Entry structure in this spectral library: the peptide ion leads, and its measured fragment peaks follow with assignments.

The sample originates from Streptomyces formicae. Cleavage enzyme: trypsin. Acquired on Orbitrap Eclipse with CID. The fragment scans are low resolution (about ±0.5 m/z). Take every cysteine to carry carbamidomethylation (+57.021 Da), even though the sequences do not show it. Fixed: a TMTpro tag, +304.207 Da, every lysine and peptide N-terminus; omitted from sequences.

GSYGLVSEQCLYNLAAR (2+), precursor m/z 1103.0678
449.23 8 b2
544.25 9 y5
584.37 5 a3
612.27 12 b3
669.38 19 b4
707.39 13 y6
754.44 12 a5
782.46 49 b5
820.49 9 y7
853.55 6 a6
881.52 69 b6
882.50 7 b6 iso1
945.11 13
968.53 15 b7
980.56 19 y8
1057.52 7
1079.60 14 b8-H2O
1085.08 10
1085.57 6
1091.50 7 y9-NH3
1108.52 17 y9
1225.64 16 b9
1237.61 20 y10
1324.63 100 y11
1325.66 19 y11 iso1
1385.69 12 b10
1423.70 56 y12
1424.70 11 y12 iso1
1498.74 16 b11
1536.76 13 y13
1593.76 43 y14
1594.74 12 y14 iso1
1661.78 16 b12
1756.86 17 y15
1757.88 5
1775.83 9 b13
1843.88 12 y16
1888.89 9 b14
1959.91 6 b15
1975.92 11
Estimated confidence: secure

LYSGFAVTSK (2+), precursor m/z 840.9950
418.33 36 b1
451.41 25 y1
538.39 27 y2
581.38 42 b2
639.42 65 y3
649.37 34
668.46 22 b3
691.02 22
695.44 38
699.92 64
725.31 20 b4
732.47 25
738.53 29 y4
741.43 79
750.46 82
788.36 36
805.84 39
809.44 34 y5
815.02 18
822.93 68
823.41 51
832.04 32 p-H2O^2
872.51 32 b5
905.52 20
943.51 41 b6
986.45 27
1006.59 17
1013.57 24 y7
1042.61 65 b7
1100.62 53 y8
1134.65 24
1143.68 22 b8
1263.70 64 y9
1297.75 30
1451.86 22
1520.85 41
1523.87 34
1524.89 66
1525.92 100
1526.93 28
Estimated confidence: secure

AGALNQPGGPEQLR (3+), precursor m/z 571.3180
243.13 11
309.28 16
339.20 10
366.22 21
374.65 9
427.24 96 y8^2
427.80 22
430.37 81 b6^2
435.77 17
468.32 9
470.50 9
480.25 11
491.23 9 y9^2
504.35 35 b3
507.28 9 b8^2
527.35 50
535.81 38 b9^2
536.43 17
539.72 11
543.32 11
545.42 8 y4
548.39 9 y10^2
550.46 24
553.24 22
554.27 25
560.13 55
562.45 25
617.41 35 b4
618.36 8 b4 iso1
642.34 9 y5
643.34 16
699.37 8 y6
709.24 9
731.41 11 b5
756.48 9 y7
766.44 9
853.45 100 y8
854.47 29 y8 iso1
859.56 42 b6
860.55 9 b6 iso1
Estimated confidence: secure